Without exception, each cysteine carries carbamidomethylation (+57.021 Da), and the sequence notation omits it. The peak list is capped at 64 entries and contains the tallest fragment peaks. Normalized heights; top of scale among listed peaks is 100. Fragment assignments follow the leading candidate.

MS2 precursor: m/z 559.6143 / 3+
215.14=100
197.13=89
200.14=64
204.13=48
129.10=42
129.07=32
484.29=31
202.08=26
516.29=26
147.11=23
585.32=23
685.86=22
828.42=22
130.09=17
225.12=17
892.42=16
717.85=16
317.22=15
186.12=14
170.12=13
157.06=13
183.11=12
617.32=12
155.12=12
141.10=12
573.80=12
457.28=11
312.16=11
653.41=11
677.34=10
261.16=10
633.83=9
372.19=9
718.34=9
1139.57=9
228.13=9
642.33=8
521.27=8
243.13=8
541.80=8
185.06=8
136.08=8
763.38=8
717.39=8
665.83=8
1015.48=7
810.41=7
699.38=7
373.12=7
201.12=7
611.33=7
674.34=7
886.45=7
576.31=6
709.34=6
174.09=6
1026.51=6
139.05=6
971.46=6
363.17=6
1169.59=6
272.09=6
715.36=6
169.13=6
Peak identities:
- y(1), 147.11
- y(2), 204.13
- y(3), 317.22
- y(5), 521.27
- y(7), 717.39
- y(10)^2, 516.29
- y(11)^2, 573.80
- y(12)^2, 617.32
- y(13)^2, 674.34
- y(14)^2, 717.85
- b(2), 243.13
- y(1)-H2O, 129.10
- y(1)-NH3, 130.09
- y(2)-H2O, 186.12
- y(5)-CH4SO, 457.28
- y(10)-CH4SO^2, 484.29
- y(11)-CH4SO^2, 541.80
- y(12)-CH4SO^2, 585.32
- y(13)-NH3^2, 665.83
- y(14)-CH4SO^2, 685.86
- y(14)-NH3^2, 709.34
- b(2)-H2O, 225.12
- b(3)-H2O, 312.16
- a(2), 215.14
Rank 1: EISNSDGTRPVGM[Oxidation]LGK [0.99]
Precursor error: +0.7 ppm; Intensity explained: 48%; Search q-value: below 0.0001; Protein's organism: Homo sapiens

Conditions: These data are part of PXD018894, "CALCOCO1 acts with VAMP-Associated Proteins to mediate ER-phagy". The material is from Homo sapiens. The sample: strain: Flp-In T-REx HEK293; material: cell lysate; genotype: stable expression of EGFP-CALCOCO1; treatment: bait: EGFP-CALCOCO1; extract: GFP immunoprecipitate. The proteins had been digested by trypsin. Setup: Q Exactive, HCD.